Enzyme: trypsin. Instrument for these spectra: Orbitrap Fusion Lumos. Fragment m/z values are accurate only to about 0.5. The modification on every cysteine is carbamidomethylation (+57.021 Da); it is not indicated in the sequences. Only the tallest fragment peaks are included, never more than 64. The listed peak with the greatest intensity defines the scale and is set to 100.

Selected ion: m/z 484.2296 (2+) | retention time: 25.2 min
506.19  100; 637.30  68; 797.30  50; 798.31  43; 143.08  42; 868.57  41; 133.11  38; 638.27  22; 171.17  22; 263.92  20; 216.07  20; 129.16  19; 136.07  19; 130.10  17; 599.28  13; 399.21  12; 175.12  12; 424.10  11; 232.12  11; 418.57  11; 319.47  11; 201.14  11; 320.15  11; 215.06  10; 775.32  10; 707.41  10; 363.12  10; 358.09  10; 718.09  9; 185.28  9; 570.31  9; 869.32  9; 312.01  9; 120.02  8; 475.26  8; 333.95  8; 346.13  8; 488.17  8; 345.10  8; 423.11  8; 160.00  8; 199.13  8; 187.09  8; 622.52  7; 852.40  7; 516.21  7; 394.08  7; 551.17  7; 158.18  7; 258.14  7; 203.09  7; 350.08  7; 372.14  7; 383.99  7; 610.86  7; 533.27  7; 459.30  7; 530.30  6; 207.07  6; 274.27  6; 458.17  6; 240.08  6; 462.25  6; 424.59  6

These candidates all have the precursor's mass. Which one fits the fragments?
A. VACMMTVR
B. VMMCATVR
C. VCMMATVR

Result: A, VACMMTVR. Matched ions (b and y): 10 for A, 3 for B and 3 for C.

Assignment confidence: 0.99
Interpreted peaks:
143.08: a2
158.18: y1-NH3
171.17: b2
175.12: y1
274.27: y2
319.47: y5++
399.21: y6++
462.25: b4
475.26: prec-H2O++
488.17: y4-H2O
506.19: y4
637.30: y5
638.27: y5 13C
775.32: b7-H2O
797.30: y6
868.57: y7